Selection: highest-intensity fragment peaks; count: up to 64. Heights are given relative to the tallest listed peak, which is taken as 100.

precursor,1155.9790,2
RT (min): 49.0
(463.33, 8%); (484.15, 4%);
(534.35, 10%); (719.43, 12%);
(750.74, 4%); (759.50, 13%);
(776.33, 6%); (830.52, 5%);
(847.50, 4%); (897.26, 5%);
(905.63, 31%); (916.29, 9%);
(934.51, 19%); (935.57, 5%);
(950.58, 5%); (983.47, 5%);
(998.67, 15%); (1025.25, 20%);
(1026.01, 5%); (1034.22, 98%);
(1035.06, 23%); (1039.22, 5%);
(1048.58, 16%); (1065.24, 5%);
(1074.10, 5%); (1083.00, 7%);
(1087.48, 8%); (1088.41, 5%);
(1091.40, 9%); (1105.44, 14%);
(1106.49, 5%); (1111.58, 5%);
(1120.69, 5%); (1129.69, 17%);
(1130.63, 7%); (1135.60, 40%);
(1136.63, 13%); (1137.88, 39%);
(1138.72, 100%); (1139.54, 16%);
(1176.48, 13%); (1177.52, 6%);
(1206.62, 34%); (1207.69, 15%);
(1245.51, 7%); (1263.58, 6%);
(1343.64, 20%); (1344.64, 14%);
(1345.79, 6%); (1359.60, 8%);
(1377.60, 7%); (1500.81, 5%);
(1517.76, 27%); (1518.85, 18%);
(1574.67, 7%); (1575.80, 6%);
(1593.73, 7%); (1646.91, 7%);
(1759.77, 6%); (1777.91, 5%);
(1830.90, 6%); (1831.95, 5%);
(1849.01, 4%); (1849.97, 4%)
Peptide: EDAGEYEC(pam)HASNSQGQASASAK
Probability correct: 90%
Share of listed intensity explained: 66%
Observed mass: 2309.943 Da
Peak identities:
* 463.33 = y5
* 534.35 = y6
* 719.43 = y8
* 847.50 = y9
* 934.51 = y10
* 1048.58 = y11
* 1135.60 = y12
* 1206.62 = y13
* 1343.64 = y14
* 1517.76 = y15
* 759.50 = y15^2
* 1646.91 = y16
* 905.63 = y17^2
* 998.67 = y19^2
* 1034.22 = y20^2
* 1091.40 = y21^2
* 1105.44 = b9
* 1176.48 = b10
* 1263.58 = b11
* 1377.60 = b12
* 1777.91 = b16
* 830.52 = y9-NH3
* 1500.81 = y15-NH3
* 1025.25 = y20-H2O^2
* 484.15 = b5-H2O
* 776.33 = b7-H2O
* 1087.48 = b9-H2O
* 1245.51 = b11-H2O
* 1359.60 = b12-H2O
* 1574.67 = b14-H2O
* 1759.77 = b16-H2O
* 1830.90 = b17-H2O
* 935.57 = y10 iso1
* 1106.49 = b9 iso1
* 1136.63 = y12 iso1
* 1177.52 = b10 iso1
* 1207.69 = y13 iso1
* 1344.64 = y14 iso1
* 1518.85 = y15 iso1
* 1575.80 = b14-H2O iso1
* 1831.95 = b17-H2O iso1

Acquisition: This one is from Homo sapiens. Experimental condition: material: carotid atherosclerotic plaque tissue; clinical group: carotid atherosclerosis; method: SDS-PAGE in-gel tryptic digest, label-free LC-MS/MS; fraction: gel band 15. Protein digestion was performed with trypsin. The fragmentation method was CID. Fragment masses are of low resolution, good to about 0.5 m/z.